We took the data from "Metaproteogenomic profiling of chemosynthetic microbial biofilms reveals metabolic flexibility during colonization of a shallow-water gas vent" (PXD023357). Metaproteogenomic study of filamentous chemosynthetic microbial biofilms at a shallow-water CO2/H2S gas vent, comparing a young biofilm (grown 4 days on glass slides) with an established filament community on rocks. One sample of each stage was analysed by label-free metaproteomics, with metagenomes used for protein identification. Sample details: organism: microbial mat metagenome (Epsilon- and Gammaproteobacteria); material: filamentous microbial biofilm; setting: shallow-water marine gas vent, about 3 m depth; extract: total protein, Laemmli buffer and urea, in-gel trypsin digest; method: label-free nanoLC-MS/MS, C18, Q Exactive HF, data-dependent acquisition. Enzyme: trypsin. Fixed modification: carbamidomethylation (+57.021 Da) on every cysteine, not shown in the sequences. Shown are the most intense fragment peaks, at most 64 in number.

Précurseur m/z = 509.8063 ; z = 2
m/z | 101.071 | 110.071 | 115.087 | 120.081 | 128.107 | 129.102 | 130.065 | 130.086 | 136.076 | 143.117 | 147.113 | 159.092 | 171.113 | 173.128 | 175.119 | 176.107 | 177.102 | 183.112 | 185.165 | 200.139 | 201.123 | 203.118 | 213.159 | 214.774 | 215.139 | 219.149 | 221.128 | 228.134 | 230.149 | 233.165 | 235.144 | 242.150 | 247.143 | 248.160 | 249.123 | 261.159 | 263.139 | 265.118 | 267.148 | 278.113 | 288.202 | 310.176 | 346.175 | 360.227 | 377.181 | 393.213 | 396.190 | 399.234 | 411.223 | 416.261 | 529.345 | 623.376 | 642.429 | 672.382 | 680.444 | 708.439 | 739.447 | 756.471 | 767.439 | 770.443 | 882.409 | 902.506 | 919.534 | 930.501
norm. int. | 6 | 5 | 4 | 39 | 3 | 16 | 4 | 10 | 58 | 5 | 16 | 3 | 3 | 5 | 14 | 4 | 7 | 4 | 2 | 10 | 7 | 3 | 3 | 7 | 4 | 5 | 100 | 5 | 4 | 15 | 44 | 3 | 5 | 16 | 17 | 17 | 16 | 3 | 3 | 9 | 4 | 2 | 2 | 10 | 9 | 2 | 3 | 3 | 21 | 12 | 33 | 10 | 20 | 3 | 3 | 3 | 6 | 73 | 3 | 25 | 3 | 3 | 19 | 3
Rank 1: VYNILQLR
Chance of being right: 99%
Competing matches: none
Modifications: none
Precursor error: +0.9 ppm
Matched intensity: 45%
Cleavages seen: 7 of 7
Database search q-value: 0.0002
Explained peaks:
immonium Q 101.071
immonium Y 136.076
y1 175.119
internal NI-CO 200.139
internal NI 228.134
a2 235.144
internal LQ 242.150
b2 263.139
internal YN 278.113
y2 288.202
b3 377.181
y3-NH3 399.234
y3 416.261
y4 529.345
y5 642.429
y6-NH3 739.447
y6 756.471
y7-NH3 902.506
y7 919.534